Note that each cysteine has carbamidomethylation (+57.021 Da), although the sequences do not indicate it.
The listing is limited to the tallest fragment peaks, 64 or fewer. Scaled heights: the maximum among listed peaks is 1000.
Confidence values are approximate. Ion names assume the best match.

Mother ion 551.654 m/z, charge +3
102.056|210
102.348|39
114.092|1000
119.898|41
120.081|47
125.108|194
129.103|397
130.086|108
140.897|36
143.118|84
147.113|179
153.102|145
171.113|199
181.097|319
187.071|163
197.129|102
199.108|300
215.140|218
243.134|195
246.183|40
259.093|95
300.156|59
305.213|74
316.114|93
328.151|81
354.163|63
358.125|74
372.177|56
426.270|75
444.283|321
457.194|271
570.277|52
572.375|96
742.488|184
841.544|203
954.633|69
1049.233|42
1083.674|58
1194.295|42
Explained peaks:
147.113	y1
246.183	y2
444.283	y4
572.375	y5
742.488	y7
841.544	y8
954.633	y9
1083.674	y10
199.108	b2
328.151	b3
457.194	b4
570.277	b5
129.103	y1-H2O
130.086	y1-NH3
426.270	y4-H2O
181.097	b2-H2O
114.092	a1
171.113	a2
300.156	a3
187.071	int(GE)
215.140	int(EI-CO)
243.134	int(EI)
259.093	int(EE)
316.114	int(GEE)
354.163	int(EEI-H2O)
372.177	int(EEI)
102.056	Imm-E
Best hit: (ac)-VGEEIEIVGIKPTVK
Conf.: probable, 90%
Also possible: none found
Mods: acetylation on the N-terminus
Chemical formula: C75H129N17O24
Calculated monoisotopic mass: 1651.9396 Da
Share of listed intensity explained: 85%
Protein: Elongation factor Tu (tuf1, Q0K5Z9)
Precursor neutral mass: 1651.940 Da
Order not fixed by the main ion series: V1-G2, G9-I10, P12-T13

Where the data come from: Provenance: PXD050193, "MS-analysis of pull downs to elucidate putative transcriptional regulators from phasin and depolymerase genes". organism=Cupriavidus necator H16. Cleavage enzyme: trypsin. What were the spectra measured on? Q Exactive HF. Charge deconvolution was applied to those fragments whose charge was readable.